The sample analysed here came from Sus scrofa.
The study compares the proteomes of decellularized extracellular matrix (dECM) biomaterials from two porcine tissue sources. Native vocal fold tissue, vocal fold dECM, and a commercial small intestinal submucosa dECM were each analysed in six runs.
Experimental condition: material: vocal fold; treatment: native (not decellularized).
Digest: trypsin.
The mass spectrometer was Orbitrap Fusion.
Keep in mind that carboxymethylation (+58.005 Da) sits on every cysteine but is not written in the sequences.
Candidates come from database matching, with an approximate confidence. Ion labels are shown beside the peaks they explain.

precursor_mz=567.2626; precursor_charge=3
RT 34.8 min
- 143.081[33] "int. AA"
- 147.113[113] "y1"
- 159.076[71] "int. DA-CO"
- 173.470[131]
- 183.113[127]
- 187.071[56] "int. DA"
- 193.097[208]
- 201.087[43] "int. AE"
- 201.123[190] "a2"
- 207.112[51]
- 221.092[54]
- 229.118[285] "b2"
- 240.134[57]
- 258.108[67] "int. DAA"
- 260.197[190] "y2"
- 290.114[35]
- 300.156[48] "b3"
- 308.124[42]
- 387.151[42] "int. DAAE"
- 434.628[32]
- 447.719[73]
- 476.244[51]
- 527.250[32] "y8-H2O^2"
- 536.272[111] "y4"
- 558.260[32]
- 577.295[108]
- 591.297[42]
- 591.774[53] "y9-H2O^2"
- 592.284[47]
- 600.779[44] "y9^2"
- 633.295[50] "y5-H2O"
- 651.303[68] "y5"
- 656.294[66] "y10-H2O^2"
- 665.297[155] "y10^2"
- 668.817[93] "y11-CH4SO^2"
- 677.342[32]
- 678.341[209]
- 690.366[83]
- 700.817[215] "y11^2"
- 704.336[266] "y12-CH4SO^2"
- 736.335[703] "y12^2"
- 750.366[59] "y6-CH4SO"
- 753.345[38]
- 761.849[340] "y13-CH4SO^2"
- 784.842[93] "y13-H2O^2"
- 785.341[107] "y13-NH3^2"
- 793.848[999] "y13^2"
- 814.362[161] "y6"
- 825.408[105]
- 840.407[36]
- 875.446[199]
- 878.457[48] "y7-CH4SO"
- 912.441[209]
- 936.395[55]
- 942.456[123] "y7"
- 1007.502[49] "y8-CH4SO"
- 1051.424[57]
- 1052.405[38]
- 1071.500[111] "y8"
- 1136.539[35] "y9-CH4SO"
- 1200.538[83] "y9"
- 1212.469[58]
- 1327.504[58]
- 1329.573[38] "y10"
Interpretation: IDAAEEEKYDM(ox)EIK, probability 0.99
Modified residues: oxidation on M11
Formula: C72H114N16O29S
Precursor error: +0.1 ppm
Explained intensity: 70%
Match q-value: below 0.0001
Precursor neutral mass: 1698.766 Da
Stretches of unproven order: M11-E12
Probably mixed in: GYSFTTTAER [z=2] - 221.09 (b2), 308.12 (b3), 476.24 (y4), 577.30 (y5), 678.34 (y6), 825.41 (y7), 912.44 (y8)